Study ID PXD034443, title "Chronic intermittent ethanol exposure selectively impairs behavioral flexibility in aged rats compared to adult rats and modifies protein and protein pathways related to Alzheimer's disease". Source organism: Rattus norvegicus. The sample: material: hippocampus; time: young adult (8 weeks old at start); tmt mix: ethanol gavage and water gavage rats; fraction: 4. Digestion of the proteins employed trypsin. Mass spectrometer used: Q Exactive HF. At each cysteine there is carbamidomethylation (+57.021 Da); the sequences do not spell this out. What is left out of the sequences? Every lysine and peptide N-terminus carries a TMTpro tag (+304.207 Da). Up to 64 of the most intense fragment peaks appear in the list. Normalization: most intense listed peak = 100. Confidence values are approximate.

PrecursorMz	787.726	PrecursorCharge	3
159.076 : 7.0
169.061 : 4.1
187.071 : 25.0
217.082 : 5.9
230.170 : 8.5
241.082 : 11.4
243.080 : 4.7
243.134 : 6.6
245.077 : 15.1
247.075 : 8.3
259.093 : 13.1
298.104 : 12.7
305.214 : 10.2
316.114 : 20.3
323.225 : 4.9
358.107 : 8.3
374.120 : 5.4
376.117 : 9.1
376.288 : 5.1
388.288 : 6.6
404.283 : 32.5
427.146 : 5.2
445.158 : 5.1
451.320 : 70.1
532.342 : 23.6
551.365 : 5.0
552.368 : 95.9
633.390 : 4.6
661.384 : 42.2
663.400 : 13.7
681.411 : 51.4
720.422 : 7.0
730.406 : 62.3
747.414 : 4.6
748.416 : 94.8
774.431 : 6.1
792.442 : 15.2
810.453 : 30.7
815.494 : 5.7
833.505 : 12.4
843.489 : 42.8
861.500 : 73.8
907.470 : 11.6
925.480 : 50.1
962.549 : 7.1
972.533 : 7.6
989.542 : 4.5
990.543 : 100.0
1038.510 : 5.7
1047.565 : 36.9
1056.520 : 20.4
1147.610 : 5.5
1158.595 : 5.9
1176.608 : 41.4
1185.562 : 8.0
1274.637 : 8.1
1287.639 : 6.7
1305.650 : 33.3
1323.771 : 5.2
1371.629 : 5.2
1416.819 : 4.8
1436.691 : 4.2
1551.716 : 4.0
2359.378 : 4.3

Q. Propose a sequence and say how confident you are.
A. VQESLEGEEMDEETK (high)

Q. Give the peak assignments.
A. 990.543 [b6+] | 552.368 [y2+] | 748.416 [b4+] | 861.500 [b5+] | 451.320 [y1+] | 730.406 [b4-H2O+] | 681.411 [y3+] | 925.480 [y5+] | 843.489 [b5-H2O+] | 661.384 [b3+] | 1176.608 [b8+] | 1047.565 [b7+] | 1305.650 [b9+] | 404.283 [b1+] | 810.453 [y4+] | 187.071 [EG internal] | 532.342 [b2+] | 1056.520 [y6+] | 316.114 [EGE internal] | 792.442 [y4-H2O+] | 245.077 [DE internal] | 663.400 [y3-H2O+] | 259.093 [EE internal] | 298.104 [EGE-H2O internal] | 833.505 [a5+] | 907.470 [y5-H2O+] | 241.082 [EE-H2O internal] | 305.214 [intact tag] | 376.117 [EMD internal] | 247.075 [MD internal] | 358.107 [EMD-H2O internal] | 1185.562 [y7+] | 972.533 [b6-H2O+] | 962.549 [a6+] | 159.076 [EG-CO internal] | 720.422 [a4+] | 1287.639 [b9-H2O+] | 243.134 [LE internal] | 1158.595 [b8-H2O+] | 217.082 [ES internal] | 1038.510 [y6-H2O+] | 374.120 [DEE internal] | 1371.629 [y9+] | 376.288 [a1+] | 445.158 [EGEE internal] | 633.390 [a3+] | 1436.691 [b10+] | 169.061 [EG-H2O internal] | 1551.716 [b11+]

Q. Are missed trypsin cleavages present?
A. None present.

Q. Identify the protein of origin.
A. Zinc finger FYVE domain-containing protein 1 (Zfyve1, D4A3T4), residues 126 to 140.

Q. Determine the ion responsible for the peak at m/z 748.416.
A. m/z 748.416: b4+, the first 4 residues (VQES), charge 1+.

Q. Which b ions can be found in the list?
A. b1, b2, b3, b4, b5, b6, b7, b8, b9, b10 and b11.